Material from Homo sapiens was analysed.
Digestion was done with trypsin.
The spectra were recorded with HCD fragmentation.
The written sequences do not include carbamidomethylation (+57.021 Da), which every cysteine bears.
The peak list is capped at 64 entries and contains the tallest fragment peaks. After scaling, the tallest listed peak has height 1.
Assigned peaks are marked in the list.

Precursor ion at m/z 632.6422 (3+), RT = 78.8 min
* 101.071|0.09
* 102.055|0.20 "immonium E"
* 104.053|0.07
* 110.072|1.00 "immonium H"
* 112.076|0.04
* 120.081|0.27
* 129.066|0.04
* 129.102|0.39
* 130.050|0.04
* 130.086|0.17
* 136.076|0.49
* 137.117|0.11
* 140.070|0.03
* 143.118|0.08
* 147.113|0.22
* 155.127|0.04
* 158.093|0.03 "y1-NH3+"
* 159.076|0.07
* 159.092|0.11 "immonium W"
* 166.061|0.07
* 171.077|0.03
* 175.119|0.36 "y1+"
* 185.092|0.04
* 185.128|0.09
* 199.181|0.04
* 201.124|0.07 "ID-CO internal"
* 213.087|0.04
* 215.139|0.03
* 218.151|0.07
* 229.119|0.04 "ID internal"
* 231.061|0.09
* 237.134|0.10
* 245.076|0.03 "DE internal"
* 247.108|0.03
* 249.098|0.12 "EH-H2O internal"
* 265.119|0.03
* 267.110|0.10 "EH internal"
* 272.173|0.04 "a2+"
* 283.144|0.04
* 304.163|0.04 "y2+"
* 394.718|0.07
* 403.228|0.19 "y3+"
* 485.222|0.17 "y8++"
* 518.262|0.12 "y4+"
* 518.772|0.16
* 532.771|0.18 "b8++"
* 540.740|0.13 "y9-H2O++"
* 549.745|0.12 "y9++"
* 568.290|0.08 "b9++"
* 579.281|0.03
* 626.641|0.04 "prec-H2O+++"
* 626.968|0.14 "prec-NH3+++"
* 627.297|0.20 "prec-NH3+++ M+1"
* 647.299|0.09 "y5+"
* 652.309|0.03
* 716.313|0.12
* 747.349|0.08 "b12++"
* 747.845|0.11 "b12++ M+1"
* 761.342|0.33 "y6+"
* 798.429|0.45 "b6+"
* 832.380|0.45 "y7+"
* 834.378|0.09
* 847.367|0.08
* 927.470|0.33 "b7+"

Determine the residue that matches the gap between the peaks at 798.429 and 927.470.
They sit 129.041 apart, and that matches glutamate (E) (residue mass 129.043).

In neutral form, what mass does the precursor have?
The value is 1894.905 Da, the product of (m/z − 1.00728) and 3.

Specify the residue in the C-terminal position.
R, arginine.

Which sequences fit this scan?
WLRNIDEHANEDVER (prob. 0.99)